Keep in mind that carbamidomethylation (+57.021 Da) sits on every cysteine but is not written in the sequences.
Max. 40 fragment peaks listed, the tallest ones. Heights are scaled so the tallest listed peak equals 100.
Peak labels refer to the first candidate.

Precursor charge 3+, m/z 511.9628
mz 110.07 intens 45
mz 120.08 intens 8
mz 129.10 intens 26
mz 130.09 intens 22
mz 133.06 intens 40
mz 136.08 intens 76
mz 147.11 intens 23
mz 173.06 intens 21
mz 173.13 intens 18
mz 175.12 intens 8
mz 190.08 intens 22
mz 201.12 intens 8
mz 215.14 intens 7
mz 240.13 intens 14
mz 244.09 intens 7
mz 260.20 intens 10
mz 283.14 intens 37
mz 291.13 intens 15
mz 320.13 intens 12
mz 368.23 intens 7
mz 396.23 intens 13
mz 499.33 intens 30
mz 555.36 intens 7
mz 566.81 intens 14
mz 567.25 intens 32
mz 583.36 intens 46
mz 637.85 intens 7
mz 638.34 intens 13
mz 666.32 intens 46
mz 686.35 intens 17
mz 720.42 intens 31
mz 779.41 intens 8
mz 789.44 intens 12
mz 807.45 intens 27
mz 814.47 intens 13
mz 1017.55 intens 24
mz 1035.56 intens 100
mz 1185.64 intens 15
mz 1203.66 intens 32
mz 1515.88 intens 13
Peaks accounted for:
147.11: y1 +K
260.20: y2 +I
499.33: y5 +PAA
814.47: y8 +SLD
583.36: b5
720.42: b6 +H
807.45: b7 +S
1035.56: b9 +LD
566.81: b10^2 +P
1203.66: b11 +A
637.85: b12^2 +A
129.10: y1-H2O
130.09: y1-NH3
789.44: b7-H2O
1017.55: b9-H2O
1185.64: b11-H2O
555.36: a5
173.13: internal SL-CO
201.12: internal SL
240.13: internal PAA
110.07: imm. H
Peptide: RLLAEHSLDPAAIK
Assignment confidence: near certain
Chemical formula: C68H116N20O20
Calculated monoisotopic mass: 1532.8675 Da
Precursor mass error: -0.6 ppm
Intensity explained: 57%
Observed mass: 1532.867 Da
Order not shown by the fragments: R1-E5, L8-D9

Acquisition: The sample was obtained from Enterobacter cloacae. Experimental condition: strain: ATCC 23355; material: cell lysate; extract: streptavidin enrichment of click-labelled proteins. Digestion of the proteins employed trypsin. Measured on Q Exactive Plus. The software merged each recognised isotope cluster into one peak at charge 1.